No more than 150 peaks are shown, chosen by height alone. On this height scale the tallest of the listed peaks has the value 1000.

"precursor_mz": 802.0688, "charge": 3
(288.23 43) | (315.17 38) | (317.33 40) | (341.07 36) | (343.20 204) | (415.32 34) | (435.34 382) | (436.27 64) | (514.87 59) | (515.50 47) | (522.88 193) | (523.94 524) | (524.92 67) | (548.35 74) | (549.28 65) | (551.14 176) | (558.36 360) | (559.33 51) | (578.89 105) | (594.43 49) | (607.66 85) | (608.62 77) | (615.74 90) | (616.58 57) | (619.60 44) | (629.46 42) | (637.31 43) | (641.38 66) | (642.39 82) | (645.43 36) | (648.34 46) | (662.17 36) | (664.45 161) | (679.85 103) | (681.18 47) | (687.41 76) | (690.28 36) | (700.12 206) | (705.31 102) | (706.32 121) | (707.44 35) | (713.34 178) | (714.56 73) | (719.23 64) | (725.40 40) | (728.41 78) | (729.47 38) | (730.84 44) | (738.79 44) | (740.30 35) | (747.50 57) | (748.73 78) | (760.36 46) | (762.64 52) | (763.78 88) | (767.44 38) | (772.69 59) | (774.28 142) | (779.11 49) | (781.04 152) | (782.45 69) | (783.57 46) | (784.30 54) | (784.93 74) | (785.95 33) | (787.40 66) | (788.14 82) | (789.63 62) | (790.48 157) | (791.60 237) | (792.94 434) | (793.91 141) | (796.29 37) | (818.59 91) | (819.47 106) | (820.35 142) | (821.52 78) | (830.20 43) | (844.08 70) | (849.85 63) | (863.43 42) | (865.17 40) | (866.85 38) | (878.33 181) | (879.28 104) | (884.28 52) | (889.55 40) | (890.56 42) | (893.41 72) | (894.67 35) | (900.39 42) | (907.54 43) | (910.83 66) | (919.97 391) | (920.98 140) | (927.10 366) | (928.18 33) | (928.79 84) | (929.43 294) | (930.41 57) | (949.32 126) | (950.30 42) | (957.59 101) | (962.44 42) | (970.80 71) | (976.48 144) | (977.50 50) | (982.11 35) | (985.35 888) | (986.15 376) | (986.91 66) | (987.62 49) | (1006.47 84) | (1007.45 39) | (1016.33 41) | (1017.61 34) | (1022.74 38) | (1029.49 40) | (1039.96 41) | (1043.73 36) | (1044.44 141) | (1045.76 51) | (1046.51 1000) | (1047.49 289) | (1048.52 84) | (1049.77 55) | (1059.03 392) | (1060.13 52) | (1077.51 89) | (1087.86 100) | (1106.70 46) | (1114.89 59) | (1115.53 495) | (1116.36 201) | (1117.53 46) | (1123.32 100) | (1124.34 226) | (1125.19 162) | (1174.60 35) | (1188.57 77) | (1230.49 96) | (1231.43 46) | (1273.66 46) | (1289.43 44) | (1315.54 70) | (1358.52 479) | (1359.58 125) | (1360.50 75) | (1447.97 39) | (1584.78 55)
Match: [TMT6plex]-LPSDASEDADQPAGDSAIFLR, firm, 99%
Mods: a TMT 6/10/11-plex tag on the N-terminus
Molecular formula: C100[13C]4H163N26[15N]O38
Precursor error: +3.7 ppm
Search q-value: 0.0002
Organism: Mus musculus
Neutral mass: 2403.185 Da
Peak annotations: 288.23 (y2) | 315.17 (a1) | 343.20 (b1) | 435.34 (y3) | 436.27 (y3 isotope) | 522.88 (b8++) | 523.94 (y10++) | 548.35 (y4) | 558.36 (b9++) | 578.89 (y11-H2O++) | 615.74 (b10++) | 642.39 (b4) | 645.43 (y12++) | 679.85 (b11++) | 706.32 (y6) | 707.44 (y6 isotope) | 713.34 (b5) | 763.78 (b13++) | 878.33 (y8) | 879.28 (y8 isotope) | 919.97 (b17-H2O++) | 928.79 (b17++) | 929.43 (b7) | 949.32 (y9) | 950.30 (y9 isotope) | 976.48 (b18-H2O++) | 985.35 (b18++) | 1044.44 (b8) | 1046.51 (y10) | 1047.49 (y10 isotope) | 1059.03 (b19++) | 1115.53 (b9 or b20++) | 1174.60 (y11) | 1230.49 (b10) | 1231.43 (b10 isotope) | 1358.52 (b11) | 1359.58 (b11 isotope)

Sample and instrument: The origin of the sample is Mus musculus. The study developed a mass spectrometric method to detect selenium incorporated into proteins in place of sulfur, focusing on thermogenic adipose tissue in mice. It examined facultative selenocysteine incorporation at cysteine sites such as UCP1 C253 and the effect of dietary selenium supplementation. Proteins were subjected to digestion with trypsin. The instrument in this experiment was LTQ Orbitrap Velos; ions were fragmented by CID. Fragments were measured at unit resolution, so match them within 0.5 m/z.